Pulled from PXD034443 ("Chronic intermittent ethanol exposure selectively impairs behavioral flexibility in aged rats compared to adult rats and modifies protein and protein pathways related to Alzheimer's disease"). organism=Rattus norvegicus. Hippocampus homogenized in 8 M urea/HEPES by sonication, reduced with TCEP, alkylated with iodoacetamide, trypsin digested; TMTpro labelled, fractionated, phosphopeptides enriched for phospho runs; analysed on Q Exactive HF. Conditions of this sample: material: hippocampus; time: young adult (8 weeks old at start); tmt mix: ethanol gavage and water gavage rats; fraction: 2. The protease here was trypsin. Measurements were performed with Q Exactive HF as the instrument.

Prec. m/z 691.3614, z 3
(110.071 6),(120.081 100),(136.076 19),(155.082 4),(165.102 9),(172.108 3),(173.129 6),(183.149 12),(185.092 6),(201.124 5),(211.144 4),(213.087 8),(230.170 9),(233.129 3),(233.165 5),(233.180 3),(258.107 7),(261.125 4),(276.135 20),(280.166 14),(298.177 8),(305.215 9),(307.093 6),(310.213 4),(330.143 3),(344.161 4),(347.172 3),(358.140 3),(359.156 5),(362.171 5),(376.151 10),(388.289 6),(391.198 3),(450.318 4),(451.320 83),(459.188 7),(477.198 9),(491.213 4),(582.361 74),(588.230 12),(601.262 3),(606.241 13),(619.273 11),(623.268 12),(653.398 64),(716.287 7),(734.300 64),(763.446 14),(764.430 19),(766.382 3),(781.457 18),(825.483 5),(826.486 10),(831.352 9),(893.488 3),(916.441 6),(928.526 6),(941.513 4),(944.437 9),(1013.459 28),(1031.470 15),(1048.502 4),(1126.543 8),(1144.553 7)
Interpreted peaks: 451.320 y1 | 582.361 y2 | 653.398 y3 | 781.457 y4 | 928.526 y5 | 213.087 b2 | 376.151 b3 | 477.198 b4 | 606.241 b5 | 734.300 b6 | 831.352 b7 | 944.437 b8 | 1031.470 b9 | 1144.553 b10 | 763.446 y4-H2O | 764.430 y4-NH3 | 358.140 b3-H2O | 459.188 b4-H2O | 588.230 b5-H2O | 716.287 b6-H2O | 1013.459 b9-H2O | 1126.543 b10-H2O | 185.092 a2 | 916.441 a8 | 173.129 int. IS-CO | 183.149 int. PI-CO | 201.124 int. IS | 211.144 int. PI | 233.129 int. PY-CO | 258.107 int. EQ | 261.125 int. PY | 276.135 int. FQ | 280.166 int. PIS-H2O | 298.177 int. PIS | 344.161 int. PYT-H2O | 347.172 int. FQA | 359.156 int. TEQ | 362.171 int. PYT | 491.213 int. PYTE | 619.273 int. PYTEQ | 120.081 imm F | 136.076 imm Y | 305.215 whole tag
Top hit: DPYTEQPISLFQAMK(+304.21) - 99%
Modifications: a TMTpro tag on K15
Calculated mass: 2071.0621 Da
Share of listed intensity explained: 87%
Protein: Plectin (Plec, P30427)
Location: 3913-3927
Order taken from the database: D1-P2